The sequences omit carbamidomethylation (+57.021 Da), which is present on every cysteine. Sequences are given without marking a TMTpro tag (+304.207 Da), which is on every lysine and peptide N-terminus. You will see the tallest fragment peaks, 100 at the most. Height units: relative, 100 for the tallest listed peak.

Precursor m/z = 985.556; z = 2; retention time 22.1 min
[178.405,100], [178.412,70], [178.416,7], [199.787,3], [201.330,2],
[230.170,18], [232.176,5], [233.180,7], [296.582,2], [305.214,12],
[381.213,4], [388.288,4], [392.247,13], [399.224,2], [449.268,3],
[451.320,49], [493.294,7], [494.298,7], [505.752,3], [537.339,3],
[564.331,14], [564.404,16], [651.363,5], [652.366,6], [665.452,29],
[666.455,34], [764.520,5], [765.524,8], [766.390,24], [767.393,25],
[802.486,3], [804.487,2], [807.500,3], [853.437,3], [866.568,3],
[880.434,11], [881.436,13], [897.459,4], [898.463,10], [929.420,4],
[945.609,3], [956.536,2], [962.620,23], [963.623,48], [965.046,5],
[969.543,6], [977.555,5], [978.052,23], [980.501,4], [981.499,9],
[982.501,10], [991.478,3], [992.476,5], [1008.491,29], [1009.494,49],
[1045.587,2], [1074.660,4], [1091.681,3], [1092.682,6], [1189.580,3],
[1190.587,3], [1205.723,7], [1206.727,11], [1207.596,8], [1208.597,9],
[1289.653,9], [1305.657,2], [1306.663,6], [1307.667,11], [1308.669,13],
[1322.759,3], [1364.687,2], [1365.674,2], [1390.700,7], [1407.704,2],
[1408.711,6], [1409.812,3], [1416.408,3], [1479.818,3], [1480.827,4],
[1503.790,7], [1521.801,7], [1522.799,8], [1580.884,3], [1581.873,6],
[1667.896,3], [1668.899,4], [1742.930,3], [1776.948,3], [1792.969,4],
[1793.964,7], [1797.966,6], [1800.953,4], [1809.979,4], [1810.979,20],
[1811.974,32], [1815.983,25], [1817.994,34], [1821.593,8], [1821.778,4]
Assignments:
y1 +K: 451.320
y2 +I: 564.404
y3 +T: 665.452
y4 +V: 764.520
y6 +PT: 962.620
b1 +S: 392.247
b2 +T: 493.294
b3 +A: 564.331
b4 +S: 651.363
b5 +D: 766.390
b6 +N: 880.434
b7 +Q: 1008.491
b10 +PTV: 1305.657
a7: 980.501
internal PTVT: 399.224
tag ion: 305.214
Leading candidate: STASDNQPTVTIK
ID confidence: 99%
Chemical formula: C72[13C]14H146N18[15N]4O29; Calculated mass: 1969.0977 Da; Matched intensity: 22%; Bond coverage: 11 of 12; Source protein: Endoplasmic reticulum chaperone BiP (HSPA5, P11021); Organism: Homo sapiens; Neutral mass: 1969.097 Da; Termini: one end was not made by the enzyme; Residues whose order the peaks leave open: P8-T9

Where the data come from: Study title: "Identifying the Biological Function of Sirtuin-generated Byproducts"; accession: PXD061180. The sample comes from Homo sapiens. Experimental condition: strain: HCT116; material: cell lysate; extract: soluble fraction after 48-58 °C heat gradient; multiplexed treatments: water control, O-acetyl-ADP-ribose, ADP-ribose, nicotinamide, NAD, AMP (1 mM each). The proteins underwent trypsin digestion. Precursors were fragmented using HCD; instrument: Orbitrap Fusion Lumos.